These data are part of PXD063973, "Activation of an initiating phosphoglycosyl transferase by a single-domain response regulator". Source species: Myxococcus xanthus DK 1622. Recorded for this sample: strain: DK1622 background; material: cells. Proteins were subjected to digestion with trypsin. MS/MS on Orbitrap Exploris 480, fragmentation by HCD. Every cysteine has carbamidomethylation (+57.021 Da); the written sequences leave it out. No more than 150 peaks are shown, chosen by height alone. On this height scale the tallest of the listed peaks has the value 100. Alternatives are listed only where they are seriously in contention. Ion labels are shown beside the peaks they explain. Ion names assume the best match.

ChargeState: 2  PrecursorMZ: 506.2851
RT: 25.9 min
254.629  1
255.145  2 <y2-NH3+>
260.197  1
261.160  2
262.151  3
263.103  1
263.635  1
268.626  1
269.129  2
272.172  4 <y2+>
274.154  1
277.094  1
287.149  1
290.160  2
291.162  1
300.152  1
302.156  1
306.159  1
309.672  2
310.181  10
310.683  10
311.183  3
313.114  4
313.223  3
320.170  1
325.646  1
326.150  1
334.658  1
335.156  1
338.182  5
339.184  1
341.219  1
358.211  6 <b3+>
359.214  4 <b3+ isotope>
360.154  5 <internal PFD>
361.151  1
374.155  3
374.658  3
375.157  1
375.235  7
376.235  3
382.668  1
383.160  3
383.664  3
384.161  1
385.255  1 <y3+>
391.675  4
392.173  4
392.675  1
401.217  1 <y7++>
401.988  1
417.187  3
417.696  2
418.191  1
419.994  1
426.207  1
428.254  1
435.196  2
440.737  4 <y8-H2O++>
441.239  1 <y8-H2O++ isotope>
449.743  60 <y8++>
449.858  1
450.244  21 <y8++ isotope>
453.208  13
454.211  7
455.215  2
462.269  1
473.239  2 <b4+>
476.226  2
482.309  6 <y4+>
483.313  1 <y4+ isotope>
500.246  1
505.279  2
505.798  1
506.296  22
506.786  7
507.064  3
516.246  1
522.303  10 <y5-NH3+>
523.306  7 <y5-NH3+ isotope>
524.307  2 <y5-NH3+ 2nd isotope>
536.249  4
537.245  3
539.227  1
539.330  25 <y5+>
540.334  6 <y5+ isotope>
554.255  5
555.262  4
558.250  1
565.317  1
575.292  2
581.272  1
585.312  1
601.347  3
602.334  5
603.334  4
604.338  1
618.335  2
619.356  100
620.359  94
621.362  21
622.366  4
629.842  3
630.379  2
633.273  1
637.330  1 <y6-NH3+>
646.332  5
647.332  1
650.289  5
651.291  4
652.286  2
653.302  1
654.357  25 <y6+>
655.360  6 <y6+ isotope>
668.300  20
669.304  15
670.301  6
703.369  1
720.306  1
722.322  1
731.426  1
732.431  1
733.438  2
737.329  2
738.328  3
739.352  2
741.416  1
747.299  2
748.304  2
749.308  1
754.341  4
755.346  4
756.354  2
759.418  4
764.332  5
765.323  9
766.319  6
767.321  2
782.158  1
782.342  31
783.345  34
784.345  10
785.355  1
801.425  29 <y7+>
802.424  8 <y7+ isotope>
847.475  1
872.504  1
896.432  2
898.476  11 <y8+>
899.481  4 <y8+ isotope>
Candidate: LPFDGPLPR
Chance of being right: 99%
Mods: none
Formula: C48H74N12O12
Theoretical neutral mass: 1010.5549 Da
Intensity explained: 28%
Cleavages seen: 7 of 8
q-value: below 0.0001
Neutral mass: 1010.556 Da
Order not shown by the fragments: P8-R9
Likely also present: HSLDTNNIPFLSR/3 at m/z 505.26, with y2+ 262.151, b3+ 338.182, y3+ 375.235, b4+ 453.208, b5+ 554.255, y5+ 619.356, b6+ 668.300, b7+ 782.342